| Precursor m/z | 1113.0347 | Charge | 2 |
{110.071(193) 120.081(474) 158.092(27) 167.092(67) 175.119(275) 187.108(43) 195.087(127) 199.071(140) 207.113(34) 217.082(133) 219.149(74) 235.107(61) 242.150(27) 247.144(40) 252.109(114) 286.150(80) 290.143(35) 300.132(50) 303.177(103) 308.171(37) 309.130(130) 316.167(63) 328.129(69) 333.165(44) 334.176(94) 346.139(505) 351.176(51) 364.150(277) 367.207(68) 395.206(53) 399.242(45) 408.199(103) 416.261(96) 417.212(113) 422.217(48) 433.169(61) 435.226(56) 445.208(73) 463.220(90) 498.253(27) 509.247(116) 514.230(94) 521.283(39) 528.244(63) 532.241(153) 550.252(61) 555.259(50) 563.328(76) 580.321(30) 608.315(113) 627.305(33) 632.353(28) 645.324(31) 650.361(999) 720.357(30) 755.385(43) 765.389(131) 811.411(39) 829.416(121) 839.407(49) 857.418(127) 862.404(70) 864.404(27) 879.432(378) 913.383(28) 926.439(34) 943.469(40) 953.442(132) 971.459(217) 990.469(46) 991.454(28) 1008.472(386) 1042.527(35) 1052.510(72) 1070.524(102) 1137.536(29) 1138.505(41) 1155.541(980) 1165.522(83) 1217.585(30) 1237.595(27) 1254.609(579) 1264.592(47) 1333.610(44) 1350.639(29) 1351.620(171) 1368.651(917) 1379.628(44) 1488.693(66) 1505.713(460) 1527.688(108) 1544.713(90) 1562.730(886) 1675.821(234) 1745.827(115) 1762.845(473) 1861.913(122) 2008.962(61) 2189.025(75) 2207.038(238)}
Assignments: 175.119 y1+ +R; 303.177 y2+ +Q; 416.261 y3+ +L; 563.328 y4+ +F; 650.361 y5+ +S; 765.389 y6+ +D; 879.432 y7+ +N; 1008.472 y8+ +E; 1155.541 y9+ +F; 1254.609 y10+ +V; 1368.651 y11+ +N; 1505.713 y12+ +H; 1562.730 y13+ +G; 1675.821 y14+ +L; 1762.845 y15+ +S; 1861.913 y16+ +V; 217.082 b2+ +ES; 364.150 b3+ +F; 463.220 b4+ +V; 550.252 b5+ +S; 720.357 b7+ +LG; 857.418 b8+ +H; 971.459 b9+ +N; 1070.524 b10+ +V; 1217.585 b11+ +F; 158.092 y1-NH3+; 286.150 y2-NH3+; 632.353 y5-H2O+; 862.404 y7-NH3+; 990.469 y8-H2O+; 991.454 y8-NH3+; 1137.536 y9-H2O+; 1138.505 y9-NH3+; 1237.595 y10-NH3+; 1350.639 y11-H2O+; 1351.620 y11-NH3+; 1488.693 y12-NH3+; 1544.713 y13-H2O+; 1745.827 y15-NH3+; 199.071 b2-H2O+; 346.139 b3-H2O+; 445.208 b4-H2O+; 532.241 b5-H2O+; 645.324 b6-H2O+; 839.407 b8-H2O+; 953.442 b9-H2O+; 1052.510 b10-H2O+; 435.226 a4+; 829.416 a8+; 1042.527 a10+; 167.092 GH-CO internal; 187.108 VS internal; 195.087 GH internal; 207.113 SF-CO internal; 219.149 FV-CO internal; 235.107 SF internal; 242.150 LQ internal; 247.144 FV internal; 252.109 HN internal; 308.171 LGH internal; 309.130 GHN internal; 316.167 SFV-H2O internal; 334.176 SFV internal; 351.176 HNV internal; 395.206 SLGH internal; 408.199 GHNV internal; 422.217 LGHN internal; 110.071 immonium H; 120.081 immonium F
Possible identities:
1) ESFVSLGHNVFENDSFLQR | 99%
Formula: C99H145N27O32; Error: -0.0 ppm; Cleavages seen: 17 of 18; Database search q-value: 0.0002; Measured neutral mass: 2224.055 Da

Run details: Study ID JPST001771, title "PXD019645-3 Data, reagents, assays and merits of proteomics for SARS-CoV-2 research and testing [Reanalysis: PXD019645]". Recorded for this sample: material: cells. The digesting enzyme was trypsin. Mass spectrometer used: Orbitrap Fusion Lumos.